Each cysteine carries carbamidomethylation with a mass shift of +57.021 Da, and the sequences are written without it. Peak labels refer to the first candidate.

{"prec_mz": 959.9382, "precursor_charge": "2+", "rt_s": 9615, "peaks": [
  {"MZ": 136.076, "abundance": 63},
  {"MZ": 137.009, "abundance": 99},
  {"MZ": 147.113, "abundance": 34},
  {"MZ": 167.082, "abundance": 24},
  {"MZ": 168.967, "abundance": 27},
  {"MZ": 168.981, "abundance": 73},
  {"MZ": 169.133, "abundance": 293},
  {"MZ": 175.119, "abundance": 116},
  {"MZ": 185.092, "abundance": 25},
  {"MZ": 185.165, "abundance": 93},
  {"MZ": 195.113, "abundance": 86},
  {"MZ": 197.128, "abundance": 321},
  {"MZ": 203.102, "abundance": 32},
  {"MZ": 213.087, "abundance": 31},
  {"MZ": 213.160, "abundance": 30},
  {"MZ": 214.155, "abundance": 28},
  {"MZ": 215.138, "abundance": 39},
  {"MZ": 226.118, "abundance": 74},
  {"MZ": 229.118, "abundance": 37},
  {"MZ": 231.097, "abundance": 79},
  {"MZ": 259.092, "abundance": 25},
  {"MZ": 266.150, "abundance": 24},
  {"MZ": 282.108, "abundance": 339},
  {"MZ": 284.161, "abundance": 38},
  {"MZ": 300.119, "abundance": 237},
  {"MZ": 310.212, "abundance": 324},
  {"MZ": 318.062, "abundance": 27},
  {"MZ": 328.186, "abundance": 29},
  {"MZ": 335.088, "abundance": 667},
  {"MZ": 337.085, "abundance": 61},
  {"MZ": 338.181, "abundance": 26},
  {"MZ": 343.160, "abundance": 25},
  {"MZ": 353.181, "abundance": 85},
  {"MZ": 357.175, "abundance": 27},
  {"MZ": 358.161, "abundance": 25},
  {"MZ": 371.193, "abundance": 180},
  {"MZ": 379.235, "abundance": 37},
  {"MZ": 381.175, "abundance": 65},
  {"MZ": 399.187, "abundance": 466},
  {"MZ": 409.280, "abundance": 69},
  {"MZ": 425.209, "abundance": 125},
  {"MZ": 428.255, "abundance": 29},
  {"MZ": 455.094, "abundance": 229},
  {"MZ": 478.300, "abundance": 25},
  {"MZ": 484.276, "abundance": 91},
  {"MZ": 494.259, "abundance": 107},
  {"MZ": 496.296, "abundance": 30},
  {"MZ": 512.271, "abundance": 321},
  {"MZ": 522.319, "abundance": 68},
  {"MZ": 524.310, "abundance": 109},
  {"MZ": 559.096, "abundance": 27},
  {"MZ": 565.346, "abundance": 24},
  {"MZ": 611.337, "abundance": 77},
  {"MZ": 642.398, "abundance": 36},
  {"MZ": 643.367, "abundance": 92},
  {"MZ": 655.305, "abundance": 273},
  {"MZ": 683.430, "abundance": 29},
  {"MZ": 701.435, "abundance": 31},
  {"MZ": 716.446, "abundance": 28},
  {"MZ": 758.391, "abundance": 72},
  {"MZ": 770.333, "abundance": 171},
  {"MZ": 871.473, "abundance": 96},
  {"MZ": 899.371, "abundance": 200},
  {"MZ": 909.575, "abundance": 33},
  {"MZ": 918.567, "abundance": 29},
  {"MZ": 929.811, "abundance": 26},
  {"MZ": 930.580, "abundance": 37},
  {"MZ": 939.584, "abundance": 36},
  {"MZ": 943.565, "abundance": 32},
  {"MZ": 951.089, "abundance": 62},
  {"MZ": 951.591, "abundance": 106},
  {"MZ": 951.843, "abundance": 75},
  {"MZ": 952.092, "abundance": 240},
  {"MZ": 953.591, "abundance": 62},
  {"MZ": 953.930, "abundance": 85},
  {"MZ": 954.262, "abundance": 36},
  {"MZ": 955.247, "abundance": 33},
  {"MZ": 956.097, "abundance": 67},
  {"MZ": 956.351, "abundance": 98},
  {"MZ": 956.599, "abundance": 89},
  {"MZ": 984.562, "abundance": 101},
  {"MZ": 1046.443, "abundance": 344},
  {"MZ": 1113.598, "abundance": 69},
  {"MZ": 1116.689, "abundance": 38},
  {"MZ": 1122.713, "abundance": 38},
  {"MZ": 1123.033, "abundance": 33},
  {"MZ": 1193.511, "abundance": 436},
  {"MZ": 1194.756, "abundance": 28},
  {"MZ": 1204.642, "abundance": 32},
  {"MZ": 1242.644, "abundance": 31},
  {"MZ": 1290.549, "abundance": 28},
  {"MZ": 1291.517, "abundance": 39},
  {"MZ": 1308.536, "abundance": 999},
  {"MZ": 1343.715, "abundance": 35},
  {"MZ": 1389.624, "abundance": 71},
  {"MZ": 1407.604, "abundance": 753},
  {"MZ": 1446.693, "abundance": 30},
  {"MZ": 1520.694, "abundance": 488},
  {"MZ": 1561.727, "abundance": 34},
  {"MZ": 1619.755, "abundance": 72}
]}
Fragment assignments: 136.076 immonium Y; 167.082 int SP-H2O; 169.133 int PV-CO; 175.119 y1; 185.092 int SP; 185.165 int VL-CO; 197.128 int PV; 203.102 int TE-CO; 213.087 int TE-H2O; 213.160 int VL; 231.097 int TE; 266.150 int SPV-H2O; 282.108 b3-H2O; 284.161 int SPV; 300.119 b3; 310.212 int PVL; 328.186 int LVD; 338.181 y2; 371.193 a4; 381.175 b4-H2O; 399.187 b4; 409.280 int PVLV; 425.209 y3; 484.276 a5; 494.259 b5-H2O; 512.271 b5; 524.310 int PVLVD; 611.337 b6; 655.305 y5; 770.333 y6; 899.371 y7; 1046.443 y8; 1193.511 y9; 1291.517 y10-NH3; 1308.536 y10; 1407.604 y11; 1520.694 y12; 1619.755 y13
Peptide: DSPVLVDFFEDTESYR
Confidence in the match: 0.99
Modifications: none
Chemical formula: C86H123N19O31
Theoretical neutral mass: 1917.8632 Da
Explained intensity: 65%
Cleavages seen: 12 of 15
From protein: Histidine-rich glycoprotein (EGK_11809, G7MJ28)
Protein positions: 140-155

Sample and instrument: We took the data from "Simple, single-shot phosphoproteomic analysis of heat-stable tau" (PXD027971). Species listed for the study: Macaca mulatta and Rattus norvegicus. The protease here was trypsin. MS used: Q Exactive.